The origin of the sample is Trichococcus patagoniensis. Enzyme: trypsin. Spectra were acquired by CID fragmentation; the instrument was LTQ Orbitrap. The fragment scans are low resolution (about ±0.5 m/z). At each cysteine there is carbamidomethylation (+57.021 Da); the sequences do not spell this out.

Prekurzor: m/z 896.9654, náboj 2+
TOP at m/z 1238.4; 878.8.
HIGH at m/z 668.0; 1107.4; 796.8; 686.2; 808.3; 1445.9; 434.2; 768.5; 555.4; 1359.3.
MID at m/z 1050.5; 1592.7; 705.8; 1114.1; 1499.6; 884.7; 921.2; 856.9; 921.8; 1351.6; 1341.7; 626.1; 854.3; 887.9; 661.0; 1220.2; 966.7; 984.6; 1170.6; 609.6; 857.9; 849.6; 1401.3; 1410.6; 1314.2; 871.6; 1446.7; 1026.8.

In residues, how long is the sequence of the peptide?
Peptide length = 17 residues.

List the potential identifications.
VTGPSLMGEIFNISAEK
Est. probability: 99%
Other contenders: -

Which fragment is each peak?
1238.4,y11
1107.4,y10
796.8,y15++
686.2,b7
808.3,y7
434.2,y4
768.5,y14++
555.4,b6
1050.5,y9
1592.7,y15
1499.6,b15-H2O
921.2,y8
1351.6,y12
1341.7,b13-H2O
854.3,b9-H2O
887.9,precursor-H2O++
661.0,y6
1446.7,b14

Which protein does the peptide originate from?
N-acetylglucosaminyldiphosphoundecaprenol N-acetyl-beta-D-mannosaminyltransferase (C8U37_10236, A0A2T5IQ26), residues 120 to 136.

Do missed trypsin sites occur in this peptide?
No missed sites.

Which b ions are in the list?
b6, b7 and b14.

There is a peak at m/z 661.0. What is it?
For m/z 661.0, the assignment is y6: the last 6 residues (NISAEK), charge 1+.